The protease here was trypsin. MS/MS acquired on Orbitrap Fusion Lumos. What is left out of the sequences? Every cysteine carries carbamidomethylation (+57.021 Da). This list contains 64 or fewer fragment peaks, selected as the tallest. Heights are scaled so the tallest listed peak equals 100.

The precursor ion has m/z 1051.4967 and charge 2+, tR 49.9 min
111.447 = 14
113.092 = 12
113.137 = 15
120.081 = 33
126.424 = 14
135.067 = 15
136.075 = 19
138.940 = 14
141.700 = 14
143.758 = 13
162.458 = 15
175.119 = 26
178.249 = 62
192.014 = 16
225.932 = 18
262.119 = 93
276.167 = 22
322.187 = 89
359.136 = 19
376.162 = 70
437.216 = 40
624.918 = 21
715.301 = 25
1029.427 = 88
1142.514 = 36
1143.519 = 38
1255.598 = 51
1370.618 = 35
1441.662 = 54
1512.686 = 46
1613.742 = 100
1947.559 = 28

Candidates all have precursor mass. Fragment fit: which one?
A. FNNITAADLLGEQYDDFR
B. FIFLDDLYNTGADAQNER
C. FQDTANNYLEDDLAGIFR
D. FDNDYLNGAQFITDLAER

Option A: FNNITAADLLGEQYDDFR.

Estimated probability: 99%
Peak labels:
y1: 175.12
y2: 322.19
y3: 437.22
y5: 715.30
y8: 1029.43
y9: 1142.51
y10: 1255.60
y11: 1370.62
y12: 1441.66
y13: 1512.69
y14: 1613.74
b2: 262.12
b3: 376.16
b3-17: 359.14
Imm-F: 120.08
Imm-Y: 136.08
y9 isotope: 1143.52